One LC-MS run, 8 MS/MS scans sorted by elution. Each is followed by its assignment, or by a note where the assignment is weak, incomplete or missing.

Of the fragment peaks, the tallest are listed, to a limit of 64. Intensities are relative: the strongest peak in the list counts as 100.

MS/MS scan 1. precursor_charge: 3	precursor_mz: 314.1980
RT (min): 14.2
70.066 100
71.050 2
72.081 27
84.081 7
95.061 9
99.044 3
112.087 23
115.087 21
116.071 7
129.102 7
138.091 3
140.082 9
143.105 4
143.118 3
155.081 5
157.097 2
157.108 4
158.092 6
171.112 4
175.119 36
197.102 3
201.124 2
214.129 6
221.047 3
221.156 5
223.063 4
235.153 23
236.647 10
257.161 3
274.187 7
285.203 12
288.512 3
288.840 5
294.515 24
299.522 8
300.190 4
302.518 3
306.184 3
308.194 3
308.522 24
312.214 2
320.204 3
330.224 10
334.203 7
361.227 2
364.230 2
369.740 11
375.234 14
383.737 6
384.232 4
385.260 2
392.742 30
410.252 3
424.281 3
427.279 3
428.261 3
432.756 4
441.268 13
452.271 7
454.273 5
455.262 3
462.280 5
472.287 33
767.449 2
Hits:
1. RGVRPTVR, 99%
Modifications: none
Peak identities:
mz,ion
70.07,imm. P
72.08,imm. V
112.09,imm. R-NH3
129.10,int. GV-CO
157.10,int. GV
157.11,y1-H2O+
158.09,y1-NH3+
175.12,y1+
197.10,b2-NH3+
201.12,int. TV
214.13,b2+
235.15,b4++
236.65,y4++
257.16,y2-NH3+
274.19,y2+
285.20,a3+
306.18,y5-NH3++
308.19,prec-H2O+++
308.52,prec-NH3+++
334.20,b6++
364.23,y6++
375.23,y3+
383.74,b7++
384.23,y7-NH3++
392.74,y7++
410.25,int. GVRP
452.27,b4-NH3+
454.27,y4-H2O+
455.26,y4-NH3+
472.29,y4+
767.45,y7-NH3+

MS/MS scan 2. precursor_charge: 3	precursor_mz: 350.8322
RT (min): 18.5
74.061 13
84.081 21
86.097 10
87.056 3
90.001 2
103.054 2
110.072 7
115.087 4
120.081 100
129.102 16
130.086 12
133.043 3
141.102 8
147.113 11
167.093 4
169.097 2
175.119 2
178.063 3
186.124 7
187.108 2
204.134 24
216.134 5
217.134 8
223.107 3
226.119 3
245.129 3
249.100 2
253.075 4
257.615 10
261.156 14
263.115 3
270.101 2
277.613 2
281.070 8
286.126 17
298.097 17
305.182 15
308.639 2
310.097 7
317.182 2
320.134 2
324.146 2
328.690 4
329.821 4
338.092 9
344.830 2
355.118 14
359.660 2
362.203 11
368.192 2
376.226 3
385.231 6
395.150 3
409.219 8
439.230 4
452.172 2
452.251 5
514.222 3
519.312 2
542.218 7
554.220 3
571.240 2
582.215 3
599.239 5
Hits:
1. [Carbamidomethyl]-C[Carbamidomethyl]HPFFTGK, 55%
2. C[Carbamidomethyl]H[Carbamidomethyl]PFFTGK, 35%
Peak identities (top candidate):
mz,ion
74.06,y1++
84.08,imm. K-NH3
110.07,imm. H
120.08,imm. F
129.10,y1-H2O+
130.09,y1-NH3+
133.04,imm. C(cam)
147.11,y1+
178.06,b2++
186.12,y2-H2O+
187.11,y2-NH3+
204.13,y2+
217.13,int. PF-CO
245.13,int. PF
305.18,y3+
344.83,prec-H2O+++
355.12,b2+
452.17,b3+
452.25,y4+
599.24,b4+

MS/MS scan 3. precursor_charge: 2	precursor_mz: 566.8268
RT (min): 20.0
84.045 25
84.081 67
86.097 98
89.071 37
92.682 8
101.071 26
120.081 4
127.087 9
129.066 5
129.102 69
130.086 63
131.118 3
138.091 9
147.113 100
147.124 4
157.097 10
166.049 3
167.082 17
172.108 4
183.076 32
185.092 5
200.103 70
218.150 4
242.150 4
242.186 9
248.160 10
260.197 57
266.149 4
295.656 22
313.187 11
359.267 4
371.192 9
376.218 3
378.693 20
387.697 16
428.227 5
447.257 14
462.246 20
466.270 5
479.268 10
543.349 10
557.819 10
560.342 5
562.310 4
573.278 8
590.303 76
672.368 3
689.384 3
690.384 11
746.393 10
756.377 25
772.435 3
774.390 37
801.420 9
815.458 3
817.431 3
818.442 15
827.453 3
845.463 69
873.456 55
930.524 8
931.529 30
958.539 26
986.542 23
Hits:
1. [Carbamidomethyl]-RTFQPSVLK, 30%
Peak identities:
mz,ion
84.05,imm. Q-NH3
84.08,imm. K-NH3
86.10,imm. L/I
101.07,imm. Q
120.08,imm. F
129.10,y1-H2O+
130.09,y1-NH3+
147.11,y1+
157.10,int. PS-CO
167.08,int. PS-H2O
185.09,int. PS
242.19,y2-H2O+
260.20,y2+
295.66,b4++
359.27,y3+
378.69,b6-H2O++
387.70,b6++
428.23,b7-H2O++
462.25,b3+
543.35,y5+
557.82,prec-H2O++
562.31,a4+
573.28,b4-NH3+
590.30,b4+
746.39,a6+
756.38,b6-H2O+
774.39,b6+
845.46,a7+
873.46,b7+
986.54,b8+

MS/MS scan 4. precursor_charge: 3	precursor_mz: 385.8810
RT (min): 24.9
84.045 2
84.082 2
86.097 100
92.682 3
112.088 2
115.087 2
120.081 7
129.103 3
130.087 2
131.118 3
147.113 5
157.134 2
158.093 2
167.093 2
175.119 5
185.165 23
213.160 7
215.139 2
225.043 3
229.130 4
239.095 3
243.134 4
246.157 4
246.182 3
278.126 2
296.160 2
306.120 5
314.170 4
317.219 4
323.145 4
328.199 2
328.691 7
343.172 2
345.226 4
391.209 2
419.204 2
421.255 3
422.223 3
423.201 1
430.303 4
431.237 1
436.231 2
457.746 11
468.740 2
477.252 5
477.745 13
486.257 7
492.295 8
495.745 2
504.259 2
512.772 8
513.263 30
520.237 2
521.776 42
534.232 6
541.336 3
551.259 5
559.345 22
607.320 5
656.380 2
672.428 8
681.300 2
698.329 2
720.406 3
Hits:
1. LQH[Carbamidomethyl]IDFVRA, 75%
Peak identities:
mz,ion
84.05,imm. Q-NH3
86.10,imm. L/I
112.09,imm. R-NH3
120.08,imm. F
229.13,y2-NH3+
246.16,y2+
323.15,int. QH[Carbamidomethyl]
328.20,y3-NH3+
345.23,y3+
419.20,b3-NH3+
423.20,int. H[Carbamidomethyl]ID
436.23,b3+
457.75,y7++
492.30,y4+
512.77,y8-H2O++
513.26,y8-NH3++
521.78,y8++
551.26,int. QH[Carbamidomethyl]ID
607.32,y5+
720.41,y6+

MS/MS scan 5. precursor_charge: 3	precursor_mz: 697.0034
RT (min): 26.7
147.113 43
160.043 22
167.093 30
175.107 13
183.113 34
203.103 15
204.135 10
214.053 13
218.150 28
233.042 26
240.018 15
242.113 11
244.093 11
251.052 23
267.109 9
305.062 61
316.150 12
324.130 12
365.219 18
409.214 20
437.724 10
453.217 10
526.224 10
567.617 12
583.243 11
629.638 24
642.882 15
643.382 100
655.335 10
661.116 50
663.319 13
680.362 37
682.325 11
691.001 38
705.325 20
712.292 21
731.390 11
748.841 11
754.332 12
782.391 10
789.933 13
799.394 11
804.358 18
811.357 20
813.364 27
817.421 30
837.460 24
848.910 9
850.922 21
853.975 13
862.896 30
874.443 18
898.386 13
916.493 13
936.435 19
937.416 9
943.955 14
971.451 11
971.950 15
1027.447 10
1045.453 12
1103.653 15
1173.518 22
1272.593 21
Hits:
1. TTGEHE[Carbamidomethyl]VSFQVHSEVFAK, 70%
2. TTGEH[Carbamidomethyl]EVSFQVHSEVFAK, 20%
Peak identities (top candidate):
mz,ion
147.11,y1+
175.11,a2+
183.11,y3++
203.10,b2+
218.15,y2+
242.11,b3-H2O+
267.11,int. EH
316.15,int. SEV
324.13,int. HE[Carbamidomethyl]
365.22,y3+
409.21,y7++
526.22,b5+
629.64,y16+++
663.32,y17+++
680.36,y6+
691.00,prec-H2O+++
705.33,b12++
712.29,b6+
748.84,b13++
782.39,y13++
804.36,b14-H2O++
811.36,b7+
813.36,b14++
817.42,y7+
850.92,y14++
862.90,b15++
898.39,b8+
916.49,y8+
936.44,b16++
943.96,y16++
971.95,b17++
1027.45,b9-H2O+
1045.45,b9+
1173.52,b10+
1272.59,b11+

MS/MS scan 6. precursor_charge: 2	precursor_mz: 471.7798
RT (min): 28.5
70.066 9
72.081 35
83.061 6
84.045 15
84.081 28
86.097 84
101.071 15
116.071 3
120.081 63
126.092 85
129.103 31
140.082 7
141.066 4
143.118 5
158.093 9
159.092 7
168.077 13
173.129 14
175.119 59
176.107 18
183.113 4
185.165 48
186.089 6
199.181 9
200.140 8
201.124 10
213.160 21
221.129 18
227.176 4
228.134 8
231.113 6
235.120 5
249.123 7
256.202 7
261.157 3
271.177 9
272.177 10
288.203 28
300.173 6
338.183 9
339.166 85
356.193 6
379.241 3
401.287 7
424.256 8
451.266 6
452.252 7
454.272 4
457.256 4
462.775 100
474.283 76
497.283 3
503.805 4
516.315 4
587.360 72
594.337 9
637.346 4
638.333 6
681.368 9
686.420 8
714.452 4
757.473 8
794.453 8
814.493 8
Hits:
1. QGK[Acetyl]IWIR, 90%
Modifications: acetylation on K3
Peak identities:
mz,ion
84.05,imm. Q-NH3
86.10,imm. L/I
101.07,a1+
126.09,imm. K(ac)-NH3
143.12,imm. K(ac)
158.09,a2+
159.09,imm. W
168.08,b2-H2O+
175.12,y1+
186.09,b2+
200.14,int. GK[Acetyl]-CO
228.13,int. GK[Acetyl]
271.18,y2-NH3+
272.18,int. IW-CO
288.20,y2+
300.17,int. IW
338.18,b3-H2O+
339.17,b3-NH3+
356.19,b3+
379.24,y5++
451.27,b4-H2O+
452.25,b4-NH3+
457.26,y3-NH3+
462.78,prec-H2O++
474.28,y3+
637.35,b5-H2O+
638.33,b5-NH3+
757.47,y5+
814.49,y6+

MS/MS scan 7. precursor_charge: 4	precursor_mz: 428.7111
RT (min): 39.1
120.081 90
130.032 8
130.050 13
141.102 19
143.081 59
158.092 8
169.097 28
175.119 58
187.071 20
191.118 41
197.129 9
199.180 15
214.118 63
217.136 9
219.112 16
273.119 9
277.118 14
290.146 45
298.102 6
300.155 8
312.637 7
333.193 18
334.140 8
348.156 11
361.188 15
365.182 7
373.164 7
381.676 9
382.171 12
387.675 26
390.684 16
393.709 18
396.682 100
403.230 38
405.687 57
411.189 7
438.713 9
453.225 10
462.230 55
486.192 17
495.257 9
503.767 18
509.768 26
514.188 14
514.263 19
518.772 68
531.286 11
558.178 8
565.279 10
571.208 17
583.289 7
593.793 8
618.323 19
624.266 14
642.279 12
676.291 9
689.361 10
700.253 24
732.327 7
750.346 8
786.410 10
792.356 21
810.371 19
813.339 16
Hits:
1. AAAFEGELIPASQIDR + an aluminium ion in place of three protons (+23.958 Da) (site open), 90%
Peak identities:
mz,ion
120.08,imm. F
143.08,b2+
158.09,y1-NH3+
175.12,y1+
214.12,b3+
273.12,y2-NH3+
290.15,y2+
333.19,a4+
334.14,int. FEG
348.16,int. AFE
361.19,b4+
393.71,y7++
403.23,y3+
514.26,y4-NH3+
531.29,y4+
583.29,y10++
618.32,y5+
689.36,y6+
700.25,b7+
786.41,y7+
813.34,b8+

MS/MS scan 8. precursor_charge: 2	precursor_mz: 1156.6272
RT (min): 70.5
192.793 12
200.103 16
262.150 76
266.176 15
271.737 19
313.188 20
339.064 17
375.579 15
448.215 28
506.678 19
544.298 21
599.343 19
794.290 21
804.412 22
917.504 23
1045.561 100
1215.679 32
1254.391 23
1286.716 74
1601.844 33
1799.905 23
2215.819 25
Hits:
1. QAIVAEVSEVAK[Acetyl]GALSAVVADSR, 40%
Peak identities:
mz,ion
200.10,b2+
262.15,y2+
313.19,b3+
448.22,y4+
804.41,y8+
917.50,y9+
1045.56,y11+
1215.68,y12+
1286.72,y13+
1601.84,y16+

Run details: Conditions of this sample: method: data-dependent acquisition. Peptides were generated by digestion with trypsin. Ion dissociation was performed by HCD.